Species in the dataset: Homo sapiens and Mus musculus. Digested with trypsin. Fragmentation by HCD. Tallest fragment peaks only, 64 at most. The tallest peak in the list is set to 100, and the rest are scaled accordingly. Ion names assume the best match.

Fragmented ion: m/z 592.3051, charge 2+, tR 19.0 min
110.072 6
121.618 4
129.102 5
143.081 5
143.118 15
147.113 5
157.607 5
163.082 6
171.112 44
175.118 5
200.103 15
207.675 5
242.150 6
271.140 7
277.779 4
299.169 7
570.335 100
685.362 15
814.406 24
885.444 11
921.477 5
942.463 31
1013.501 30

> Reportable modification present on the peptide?
None to report.

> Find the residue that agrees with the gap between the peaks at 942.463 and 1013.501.
The residue mass of alanine (A) is 71.037, which matches the gap of 71.038.

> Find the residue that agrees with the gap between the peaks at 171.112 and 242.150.
The difference is 71.038, which corresponds to alanine (A), residue mass 71.037.

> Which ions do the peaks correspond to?
- 175.118: y1 +R
- 570.335: y6
- 685.362: y7 +D
- 814.406: y8 +E
- 885.444: y9 +A
- 942.463: y10 +G
- 1013.501: y11 +A
- 171.112: b2 +VA
- 242.150: b3 +A
- 299.169: b4 +G
- 143.118: a2
- 143.081: AA internal
- 200.103: AAG internal
- 271.140: AAGA internal

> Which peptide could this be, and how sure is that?
VAAGAEDPGVAAR
Confidence: confident

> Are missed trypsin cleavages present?
No, none.

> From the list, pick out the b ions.
b2, b3 and b4.